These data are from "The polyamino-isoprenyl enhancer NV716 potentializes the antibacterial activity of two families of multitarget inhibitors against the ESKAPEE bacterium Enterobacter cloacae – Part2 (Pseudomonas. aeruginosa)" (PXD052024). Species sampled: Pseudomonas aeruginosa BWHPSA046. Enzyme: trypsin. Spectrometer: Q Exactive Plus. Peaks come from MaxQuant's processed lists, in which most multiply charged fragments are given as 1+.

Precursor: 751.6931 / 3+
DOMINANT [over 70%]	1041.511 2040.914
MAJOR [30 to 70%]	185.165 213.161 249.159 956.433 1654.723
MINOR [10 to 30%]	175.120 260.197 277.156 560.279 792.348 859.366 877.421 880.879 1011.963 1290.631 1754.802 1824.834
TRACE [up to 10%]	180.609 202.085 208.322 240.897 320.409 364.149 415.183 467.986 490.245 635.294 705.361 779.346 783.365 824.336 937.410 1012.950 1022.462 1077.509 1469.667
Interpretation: VLESAVANAEH[Carbamidomethyl]NEGADVDDLK
Estimated probability: 0.35
Other contenders: VLESAVANAEHNEGAD[Carbamidomethyl]VDDLK 0.15; VLESAVANAEHNE[Carbamidomethyl]GADVDDLK 0.15; other 0.35
The peaks do not settle the modification site.
Observed mass: 2252.057 Da
Labelled peaks (best match): a2 = 185.165, b2 = 213.161, y2 = 260.197, y4 = 490.245, y11++ = 635.294, y14++ = 792.348, y18++ = 956.433, y19-H2O++ = 1011.963, y20++ = 1077.509, y13 = 1469.667, y15 = 1654.723, y17 = 1824.834, y19 = 2040.914